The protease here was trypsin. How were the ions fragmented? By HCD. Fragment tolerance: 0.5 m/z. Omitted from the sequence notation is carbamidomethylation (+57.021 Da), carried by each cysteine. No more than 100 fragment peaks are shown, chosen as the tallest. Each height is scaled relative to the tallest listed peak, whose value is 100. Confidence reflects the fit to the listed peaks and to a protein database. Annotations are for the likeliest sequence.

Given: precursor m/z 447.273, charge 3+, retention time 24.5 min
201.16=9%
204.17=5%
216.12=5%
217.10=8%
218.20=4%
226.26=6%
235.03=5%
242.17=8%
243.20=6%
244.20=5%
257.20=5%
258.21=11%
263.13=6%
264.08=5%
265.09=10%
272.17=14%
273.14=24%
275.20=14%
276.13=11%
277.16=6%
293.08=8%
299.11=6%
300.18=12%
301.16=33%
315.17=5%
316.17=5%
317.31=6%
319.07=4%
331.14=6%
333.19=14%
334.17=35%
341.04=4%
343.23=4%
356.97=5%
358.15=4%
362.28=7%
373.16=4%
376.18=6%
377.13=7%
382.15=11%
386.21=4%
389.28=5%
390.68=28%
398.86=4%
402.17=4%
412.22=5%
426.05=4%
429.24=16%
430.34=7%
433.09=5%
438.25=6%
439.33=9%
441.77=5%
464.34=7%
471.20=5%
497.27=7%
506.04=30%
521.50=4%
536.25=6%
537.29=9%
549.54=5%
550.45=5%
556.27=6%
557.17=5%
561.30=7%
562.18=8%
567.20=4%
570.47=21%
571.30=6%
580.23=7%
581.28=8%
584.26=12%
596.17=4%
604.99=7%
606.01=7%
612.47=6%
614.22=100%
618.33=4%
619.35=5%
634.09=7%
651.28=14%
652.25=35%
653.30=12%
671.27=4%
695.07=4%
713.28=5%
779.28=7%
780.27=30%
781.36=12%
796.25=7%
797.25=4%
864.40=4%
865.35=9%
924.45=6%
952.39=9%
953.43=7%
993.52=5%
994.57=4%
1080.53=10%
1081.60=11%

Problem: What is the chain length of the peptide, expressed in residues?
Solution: 12 residues long.

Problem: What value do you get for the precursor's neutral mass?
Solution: The expression (m/z − 1.00728) × 3 evaluates to 1338.797 Da.

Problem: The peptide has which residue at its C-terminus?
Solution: Lysine, i.e. K.

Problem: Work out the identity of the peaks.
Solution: 275.20 is y2 +KK; 506.04 is y9++; 570.47 is y10++ +E; 614.22 is y11++ +S; 201.16 is b2 +LS; 952.39 is b9; 258.21 is y2-NH3 or b5++; 953.43 is b9 isotope

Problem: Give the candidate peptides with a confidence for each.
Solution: LSENALRPALKK
Assignment confidence: 0.98

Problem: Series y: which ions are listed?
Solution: y2, y9, y10 and y11.

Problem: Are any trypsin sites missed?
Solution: Missed sites: 1, after K11.

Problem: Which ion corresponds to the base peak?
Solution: You are looking at y11++ at m/z 614.22, which corresponds to the last 11 residues (SENALRPALKK), charge 2+.